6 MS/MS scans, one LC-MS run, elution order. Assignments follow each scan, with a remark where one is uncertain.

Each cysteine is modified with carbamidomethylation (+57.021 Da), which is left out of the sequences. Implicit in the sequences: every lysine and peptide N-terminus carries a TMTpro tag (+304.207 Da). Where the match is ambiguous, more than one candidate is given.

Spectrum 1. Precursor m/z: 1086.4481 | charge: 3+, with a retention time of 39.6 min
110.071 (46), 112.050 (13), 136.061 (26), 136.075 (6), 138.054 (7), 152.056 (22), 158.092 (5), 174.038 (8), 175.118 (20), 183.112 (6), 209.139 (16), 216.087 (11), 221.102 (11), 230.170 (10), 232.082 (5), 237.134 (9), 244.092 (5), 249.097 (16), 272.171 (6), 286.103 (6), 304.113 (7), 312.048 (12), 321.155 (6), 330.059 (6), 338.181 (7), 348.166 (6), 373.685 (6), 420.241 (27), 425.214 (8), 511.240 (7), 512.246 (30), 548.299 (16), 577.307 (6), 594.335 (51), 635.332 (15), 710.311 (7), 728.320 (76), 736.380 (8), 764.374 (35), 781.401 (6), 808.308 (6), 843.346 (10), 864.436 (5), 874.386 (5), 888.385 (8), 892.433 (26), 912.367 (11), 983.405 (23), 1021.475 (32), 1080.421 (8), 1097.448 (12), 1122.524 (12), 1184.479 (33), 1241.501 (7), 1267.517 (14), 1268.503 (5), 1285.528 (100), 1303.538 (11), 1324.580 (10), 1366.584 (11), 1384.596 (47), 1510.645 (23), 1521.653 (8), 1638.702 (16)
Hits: {"DQSEQETSDADQHVTSNAS[Phospho]DSESSYR": "almost certain, 98%"}
Chemical formula: C119[13C]7H195N36[15N]2O61P
What each peak is: y12-H3PO4 at 1285.528; y6 at 728.320; y13-H3PO4 at 1384.596; H immonium at 110.071; b4 at 764.374; y11-H3PO4 at 1184.479; b6 at 1021.475; y4 at 512.246; b1 at 420.241; b5 at 892.433; b11 at 1510.645; y9-H3PO4 at 983.405; y1 at 175.118; b12 at 1638.702; internal HV-CO at 209.139; b2 at 548.299; b3 at 635.332; b7 at 1122.524; y10-H3PO4 at 1097.448; y8-H3PO4 at 912.367; b9 at 1324.580; y7 at 843.346; internal HV at 237.134; y14-H3PO4 at 1521.653; y3 at 425.214; b13++ at 888.385; a4 at 736.380; y2 at 338.181; y6-H2O at 710.311; internal TSD at 304.113; y2-NH3 at 321.155; internal TSD-H2O at 286.103; Y immonium at 136.075; a5 at 864.436; internal DQ at 244.092; y1-NH3 at 158.092

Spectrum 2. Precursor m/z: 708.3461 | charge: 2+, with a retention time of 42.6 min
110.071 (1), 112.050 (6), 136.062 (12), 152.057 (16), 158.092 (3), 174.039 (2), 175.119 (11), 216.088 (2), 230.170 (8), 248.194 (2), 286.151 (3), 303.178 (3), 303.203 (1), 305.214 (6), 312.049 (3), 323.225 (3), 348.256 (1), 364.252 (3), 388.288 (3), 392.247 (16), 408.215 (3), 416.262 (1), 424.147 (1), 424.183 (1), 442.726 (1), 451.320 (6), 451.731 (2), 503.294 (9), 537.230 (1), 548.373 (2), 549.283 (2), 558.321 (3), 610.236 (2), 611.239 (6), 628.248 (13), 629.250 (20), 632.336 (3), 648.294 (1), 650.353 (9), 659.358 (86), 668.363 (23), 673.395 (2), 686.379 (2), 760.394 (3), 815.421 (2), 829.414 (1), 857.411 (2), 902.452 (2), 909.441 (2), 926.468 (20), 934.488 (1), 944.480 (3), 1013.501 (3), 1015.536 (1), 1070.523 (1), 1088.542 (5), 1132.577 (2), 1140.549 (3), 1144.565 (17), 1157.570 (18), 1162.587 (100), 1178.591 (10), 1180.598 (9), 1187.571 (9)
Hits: {"SPS[Phospho]QESIGAR": "highly likely, 95%", "S[Phospho]PSQESIGAR": "less likely, 5%"}
Positional isomers that this scan does not fully resolve.
Chemical formula: C49[13C]7H96N15[15N]2O23P
Protein: Caskin-2 (Caskin2, Q8VHK1)
What each peak is (best match): precursor-H3PO4++ at 659.358; y9-H3PO4 at 926.468; b1 at 392.247; y1 at 175.119; y5 at 503.294; intact tag at 305.214; y7 at 760.394; a1 at 364.252; y1-NH3 at 158.092; y3-NH3 at 286.151; y6 at 632.336; y3 at 303.178; b3-H3PO4 at 558.321; b6-H3PO4 at 902.452; b4-H3PO4 at 686.379; b5-H3PO4 at 815.421; b7-H3PO4 at 1015.536; y8-H3PO4 at 829.414; y4 at 416.262

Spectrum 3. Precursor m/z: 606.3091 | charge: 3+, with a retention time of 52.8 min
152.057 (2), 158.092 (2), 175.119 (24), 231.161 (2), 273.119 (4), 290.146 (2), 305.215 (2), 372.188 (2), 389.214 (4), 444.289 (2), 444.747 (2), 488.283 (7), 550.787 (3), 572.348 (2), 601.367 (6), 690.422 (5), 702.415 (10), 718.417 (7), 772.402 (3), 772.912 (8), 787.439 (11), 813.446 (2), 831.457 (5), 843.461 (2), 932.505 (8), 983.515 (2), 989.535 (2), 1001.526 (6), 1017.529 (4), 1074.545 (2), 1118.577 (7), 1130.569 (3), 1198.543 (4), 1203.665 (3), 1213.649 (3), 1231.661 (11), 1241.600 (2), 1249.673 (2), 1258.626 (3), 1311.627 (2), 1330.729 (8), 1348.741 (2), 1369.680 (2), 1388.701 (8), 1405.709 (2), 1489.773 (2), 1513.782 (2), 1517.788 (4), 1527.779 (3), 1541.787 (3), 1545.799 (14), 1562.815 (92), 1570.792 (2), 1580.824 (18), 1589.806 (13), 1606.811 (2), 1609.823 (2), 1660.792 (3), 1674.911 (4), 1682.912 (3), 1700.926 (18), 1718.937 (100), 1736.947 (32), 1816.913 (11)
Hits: {"RQES[Phospho]TETLVVDR": "highly likely, 95%"}
Chemical formula: C66[13C]7H127N20[15N]2O29P
Protein: TRAF3-interacting protein 1 (Traf3ip1, Q149C2)
What each peak is: y1 at 175.119; b8-H3PO4 at 1231.661; precursor at 1816.913; b4-H3PO4 at 787.439; y6 at 702.415; b9-H3PO4 at 1330.729; y8 at 932.505; b11-H3PO4++ at 772.912; b7-H3PO4 at 1118.577; b3 at 718.417; y4 at 488.283; y9-H3PO4 at 1001.526; y5 at 601.367; y7 at 831.457; a3 at 690.422; y3 at 389.214; b7-H2O at 1198.543; b6-H3PO4 at 1017.529; y2-NH3 at 273.119; y11-H3PO4 at 1258.626; b10 at 1527.779; y10-H3PO4 at 1130.569; b8-H2O at 1311.627; y7-H2O at 813.446; y1-NH3 at 158.092; b1++ at 231.161; b2-NH3 at 572.348; y2 at 290.146; intact tag at 305.215; y3-NH3 at 372.188; b5-H3PO4++ at 444.747

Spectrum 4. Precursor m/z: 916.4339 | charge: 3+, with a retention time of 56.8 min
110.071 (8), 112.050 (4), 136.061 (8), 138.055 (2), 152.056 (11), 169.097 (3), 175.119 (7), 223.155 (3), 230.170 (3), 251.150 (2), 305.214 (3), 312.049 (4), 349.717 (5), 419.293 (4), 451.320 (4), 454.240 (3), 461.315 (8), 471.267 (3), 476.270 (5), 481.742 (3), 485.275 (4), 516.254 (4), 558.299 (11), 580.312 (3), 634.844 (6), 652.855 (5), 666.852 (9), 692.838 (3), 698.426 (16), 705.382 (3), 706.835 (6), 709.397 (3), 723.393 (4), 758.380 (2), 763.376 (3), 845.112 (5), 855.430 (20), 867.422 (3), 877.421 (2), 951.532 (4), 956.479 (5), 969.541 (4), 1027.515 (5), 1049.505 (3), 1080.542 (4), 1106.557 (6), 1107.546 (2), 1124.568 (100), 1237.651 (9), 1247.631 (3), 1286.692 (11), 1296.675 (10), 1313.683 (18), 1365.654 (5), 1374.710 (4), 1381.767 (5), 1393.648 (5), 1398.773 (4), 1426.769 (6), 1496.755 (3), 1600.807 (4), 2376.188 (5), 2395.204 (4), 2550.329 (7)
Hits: {"RPAS[Phospho]PS[Phospho]SPEHLPATPAESPAQR": "more likely than not, 80%", "RPAS[Phospho]PSS[Phospho]PEHLPATPAESPAQR": "less likely, 20%"}
Positional isomers that this scan does not fully resolve.
Protein: Sin3 histone deacetylase corepressor complex component SDS3 (Suds3, Q8BR65)
What each peak is (best match): y11 at 1124.568; y8 at 855.430; b4-H3PO4 at 698.426; y5 at 558.299; y12 at 1237.651; b1 at 461.315; H immonium at 110.071; y1 at 175.119; y11-H2O at 1106.557; b10-H3PO4++ at 706.835; y9 at 956.479; b4-H3PO4++ at 349.717; y10 at 1027.515; y15 at 1600.807; y13 at 1374.710; internal HL-CO at 223.155; y4 at 471.267; internal PA at 169.097; b11-H3PO4++ at 763.376; y4-NH3 at 454.240; b7-H3PO4 at 1049.505; b6-H3PO4++ at 481.742; intact tag at 305.214; internal HL at 251.150; y11-NH3 at 1107.546; y7 at 758.380

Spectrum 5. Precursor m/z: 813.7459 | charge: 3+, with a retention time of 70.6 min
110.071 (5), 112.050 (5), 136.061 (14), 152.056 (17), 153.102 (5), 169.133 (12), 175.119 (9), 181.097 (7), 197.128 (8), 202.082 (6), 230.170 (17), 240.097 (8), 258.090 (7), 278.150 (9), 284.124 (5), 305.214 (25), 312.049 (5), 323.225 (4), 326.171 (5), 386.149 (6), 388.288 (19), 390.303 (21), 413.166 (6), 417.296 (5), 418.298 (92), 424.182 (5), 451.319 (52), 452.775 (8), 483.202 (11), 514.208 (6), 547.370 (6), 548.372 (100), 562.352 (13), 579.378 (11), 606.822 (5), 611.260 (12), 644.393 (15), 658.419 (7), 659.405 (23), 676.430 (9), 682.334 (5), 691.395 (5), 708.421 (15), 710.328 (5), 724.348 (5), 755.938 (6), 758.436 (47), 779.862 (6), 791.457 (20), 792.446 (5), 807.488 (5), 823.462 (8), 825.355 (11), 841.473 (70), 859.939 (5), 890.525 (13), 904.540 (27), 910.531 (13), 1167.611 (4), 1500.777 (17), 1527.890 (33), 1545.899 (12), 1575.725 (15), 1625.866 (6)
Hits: {"LPENT[Phospho]PPCQQVDQPK": "almost certain, 99%"}
Chemical formula: C90[13C]14H170N23[15N]4O35PS
Protein: mRNA cap guanine-N(7) methyltransferase (Rnmt, Q9D0L8)
What each peak is: y2 at 548.372; b1 at 418.298; b5-H3PO4 at 841.473; y1 at 451.319; b4 at 758.436; intact tag at 305.214; y3-NH3 at 659.405; a1 at 390.303; y4 at 791.457; y10 at 1500.777; b3 at 644.393; y5 at 890.525; internal PPCQQ at 611.260; internal PPCQ at 483.202; y3 at 676.430; y3-H2O at 658.419; internal PC at 258.090; internal PCQQ at 514.208; internal PCQ at 386.149; internal PPCQQV at 710.328

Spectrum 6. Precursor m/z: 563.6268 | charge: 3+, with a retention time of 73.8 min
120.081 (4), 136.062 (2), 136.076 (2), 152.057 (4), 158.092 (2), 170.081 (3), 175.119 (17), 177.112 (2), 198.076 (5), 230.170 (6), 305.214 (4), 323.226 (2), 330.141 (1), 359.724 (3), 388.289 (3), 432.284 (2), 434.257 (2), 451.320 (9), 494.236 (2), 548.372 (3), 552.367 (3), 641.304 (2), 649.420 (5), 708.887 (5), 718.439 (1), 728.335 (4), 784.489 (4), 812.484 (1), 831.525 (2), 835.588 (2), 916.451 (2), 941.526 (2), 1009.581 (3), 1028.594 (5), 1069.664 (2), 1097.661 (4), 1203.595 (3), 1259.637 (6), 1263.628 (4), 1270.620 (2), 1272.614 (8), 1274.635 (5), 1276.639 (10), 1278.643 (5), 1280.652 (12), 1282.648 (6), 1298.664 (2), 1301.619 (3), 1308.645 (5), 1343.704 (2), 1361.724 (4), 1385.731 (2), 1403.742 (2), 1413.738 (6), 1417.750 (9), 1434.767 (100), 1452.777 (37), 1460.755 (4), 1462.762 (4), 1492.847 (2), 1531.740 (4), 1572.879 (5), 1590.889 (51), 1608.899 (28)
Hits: {"GKS[Phospho]SFFGDR": "highly likely, 90%"}
Chemical formula: C60[13C]14H116N15[15N]4O23P
Protein: ATP-dependent RNA helicase DDX3X (Ddx3x, Q62167)
What each peak is: y1 at 175.119; b8-H3PO4++ at 708.887; F immonium at 120.081; y6 at 728.335; intact tag at 305.214; b5-H3PO4 at 1097.661; y4 at 494.236; y1-NH3 at 158.092; b3-H3PO4++ at 432.284; y5 at 641.304; y3-NH3 at 330.141

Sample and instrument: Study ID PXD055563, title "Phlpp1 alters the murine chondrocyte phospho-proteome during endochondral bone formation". The sample under study is from Mus musculus. Sample details: material: chondrocytes; extract: phosphopeptide enriched (Fe-NTA); fraction: 06. The protease here was trypsin. Instrument | Orbitrap Fusion Lumos.